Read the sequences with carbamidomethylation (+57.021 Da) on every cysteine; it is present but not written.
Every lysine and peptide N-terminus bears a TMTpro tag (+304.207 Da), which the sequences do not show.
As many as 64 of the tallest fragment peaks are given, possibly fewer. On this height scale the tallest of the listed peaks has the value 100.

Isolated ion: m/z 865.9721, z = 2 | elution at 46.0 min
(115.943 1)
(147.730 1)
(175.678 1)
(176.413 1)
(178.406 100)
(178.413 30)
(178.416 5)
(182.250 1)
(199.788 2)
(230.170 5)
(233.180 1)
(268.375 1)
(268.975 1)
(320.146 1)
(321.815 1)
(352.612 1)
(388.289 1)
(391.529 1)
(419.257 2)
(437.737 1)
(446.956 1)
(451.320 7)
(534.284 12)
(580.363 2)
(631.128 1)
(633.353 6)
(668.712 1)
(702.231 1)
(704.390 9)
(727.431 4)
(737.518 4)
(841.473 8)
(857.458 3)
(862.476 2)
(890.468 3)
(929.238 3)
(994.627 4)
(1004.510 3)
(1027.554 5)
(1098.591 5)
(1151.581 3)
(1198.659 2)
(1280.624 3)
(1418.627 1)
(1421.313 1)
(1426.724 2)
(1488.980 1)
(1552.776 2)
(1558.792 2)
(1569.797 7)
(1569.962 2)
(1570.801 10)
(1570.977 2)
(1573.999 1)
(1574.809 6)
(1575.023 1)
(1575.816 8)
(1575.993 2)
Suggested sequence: NDVAWNFEK
Match probability: 99%
Precursor error: +0.7 ppm | Bond coverage: 8 of 8 | Protein: Glutathione peroxidase 1 (GPX1, P07203) | Residues: 158-166 | Taxon: Homo sapiens | Precursor neutral mass: 1729.930 Da
Peaks accounted for:
(115.943 1) "?"
(147.730 1) "?"
(175.678 1) "?"
(176.413 1) "?"
(178.406 100) "?"
(178.413 30) "?"
(178.416 5) "?"
(182.250 1) "?"
(199.788 2) "?"
(230.170 5) "?"
(233.180 1) "?"
(268.375 1) "?"
(268.975 1) "?"
(320.146 1) "?"
(321.815 1) "?"
(352.612 1) "?"
(388.289 1) "?"
(391.529 1) "?"
(419.257 2) "b1"
(437.737 1) "?"
(446.956 1) "?"
(451.320 7) "y1"
(534.284 12) "b2"
(580.363 2) "y2"
(631.128 1) "?"
(633.353 6) "b3"
(668.712 1) "?"
(702.231 1) "?"
(704.390 9) "b4"
(727.431 4) "y3"
(737.518 4) "?"
(841.473 8) "y4"
(857.458 3) "precursor-NH3++"
(862.476 2) "a5"
(890.468 3) "b5"
(929.238 3) "?"
(994.627 4) "?"
(1004.510 3) "b6"
(1027.554 5) "y5"
(1098.591 5) "y6"
(1151.581 3) "b7"
(1198.659 2) "?"
(1280.624 3) "b8"
(1418.627 1) "?"
(1421.313 1) "?"
(1426.724 2) "?"
(1488.980 1) "?"
(1552.776 2) "?"
(1558.792 2) "?"
(1569.797 7) "?"
(1569.962 2) "?"
(1570.801 10) "?"
(1570.977 2) "?"
(1573.999 1) "?"
(1574.809 6) "?"
(1575.023 1) "?"
(1575.816 8) "?"
(1575.993 2) "?"

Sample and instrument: organism=Homo sapiens. Conditions of this sample: strain: HCT116; material: cell lysate; extract: soluble fraction after 48-58 °C heat gradient; multiplexed treatments: water control, O-acetyl-ADP-ribose, ADP-ribose, nicotinamide, NAD, AMP (1 mM each). Digest: trypsin. The mass spectrometer used was Orbitrap Fusion Lumos, with HCD as the fragmentation method.